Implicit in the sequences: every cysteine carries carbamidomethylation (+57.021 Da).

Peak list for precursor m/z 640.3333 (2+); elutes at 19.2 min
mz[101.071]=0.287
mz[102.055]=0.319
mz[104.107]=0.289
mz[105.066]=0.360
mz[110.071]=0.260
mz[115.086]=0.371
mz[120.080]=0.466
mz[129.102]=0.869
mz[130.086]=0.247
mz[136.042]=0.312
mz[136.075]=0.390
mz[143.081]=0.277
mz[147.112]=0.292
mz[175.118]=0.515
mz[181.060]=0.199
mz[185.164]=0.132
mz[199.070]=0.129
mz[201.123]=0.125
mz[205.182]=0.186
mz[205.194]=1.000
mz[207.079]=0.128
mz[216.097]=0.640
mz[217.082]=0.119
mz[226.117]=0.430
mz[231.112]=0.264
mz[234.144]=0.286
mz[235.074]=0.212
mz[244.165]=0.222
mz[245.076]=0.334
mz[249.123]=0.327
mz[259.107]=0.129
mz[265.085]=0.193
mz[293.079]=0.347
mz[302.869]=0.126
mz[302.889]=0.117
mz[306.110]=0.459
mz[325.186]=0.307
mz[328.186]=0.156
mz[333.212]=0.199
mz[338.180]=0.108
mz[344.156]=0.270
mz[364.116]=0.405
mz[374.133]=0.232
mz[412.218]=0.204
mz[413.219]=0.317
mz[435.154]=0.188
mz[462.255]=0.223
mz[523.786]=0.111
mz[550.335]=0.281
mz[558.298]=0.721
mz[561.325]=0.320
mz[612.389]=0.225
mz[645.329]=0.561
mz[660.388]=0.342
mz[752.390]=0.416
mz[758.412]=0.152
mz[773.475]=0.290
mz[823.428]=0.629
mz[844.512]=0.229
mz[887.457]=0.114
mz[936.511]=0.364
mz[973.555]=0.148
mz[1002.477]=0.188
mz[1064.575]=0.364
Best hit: SQQLASDVLYR
Match confidence: 99%
Modifications: none; Formula: C55H90N16O19; Explained intensity: 25%; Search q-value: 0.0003; Protein match: Nebulin-related-anchoring protein (Nrap, Q80XB4); Organism: Mus musculus; Precursor neutral mass: 1278.652 Da
Peaks accounted for:
216.097: b2
823.428: y7
175.118: y1
752.390: y6
136.075: imm Y
1064.575: y9
936.511: y8
101.071: imm Q
550.335: y4
344.156: b3
412.218: y7++
328.186: DVL internal
199.070: b2-NH3
523.786: y9-H2O++
338.180: y2

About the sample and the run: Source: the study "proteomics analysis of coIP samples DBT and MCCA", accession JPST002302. Species of origin: Mus musculus. Sample details: treatment: anti-DBT antibody pull-down. Digestion: trypsin. Fragmentation by HCD; spectra measured on Q Exactive.